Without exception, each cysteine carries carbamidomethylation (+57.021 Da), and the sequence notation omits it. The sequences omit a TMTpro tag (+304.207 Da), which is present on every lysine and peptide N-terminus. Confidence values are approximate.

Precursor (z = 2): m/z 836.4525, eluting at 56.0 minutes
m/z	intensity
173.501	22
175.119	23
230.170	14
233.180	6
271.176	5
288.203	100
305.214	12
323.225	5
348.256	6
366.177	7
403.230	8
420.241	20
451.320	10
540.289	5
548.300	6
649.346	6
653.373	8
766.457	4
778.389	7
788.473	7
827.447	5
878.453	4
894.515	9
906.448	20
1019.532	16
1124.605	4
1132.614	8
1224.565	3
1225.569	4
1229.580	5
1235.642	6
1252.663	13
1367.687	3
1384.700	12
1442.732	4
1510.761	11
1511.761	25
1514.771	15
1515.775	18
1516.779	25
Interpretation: DQTEQILHDIR (99%)
Mods: only the fixed ones | Theoretical neutral mass: 1670.8912 Da | Mass error: -0.5 ppm | Explained intensity: 63% | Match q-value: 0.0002 | Species: Rattus norvegicus | Precursor neutral mass: 1670.890 Da | Residues the ladder does not order: none
Peak annotations: 175.119 y1 | 271.176 y2-NH3 | 288.203 y2 | 305.214 whole tag | 366.177 internal LHD | 403.230 y3 | 420.241 b1 | 540.289 y4 | 548.300 b2 | 649.346 b3 | 653.373 y5 | 766.457 y6 | 778.389 b4 | 827.447 precursor-H2O²⁺ | 878.453 a5 | 894.515 y7 | 906.448 b5 | 1019.532 b6 | 1124.605 y9 | 1132.614 b7 | 1235.642 y10-NH3 | 1252.663 y10 | 1367.687 b9-NH3 | 1384.700 b9

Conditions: Sample organism: Rattus norvegicus. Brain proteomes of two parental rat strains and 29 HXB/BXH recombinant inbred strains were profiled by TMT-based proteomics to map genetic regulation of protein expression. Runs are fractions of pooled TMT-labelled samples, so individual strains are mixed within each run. The sample: material: whole brain. Protease for the digest: trypsin. Fragmentation: HCD; instrument: Orbitrap Fusion.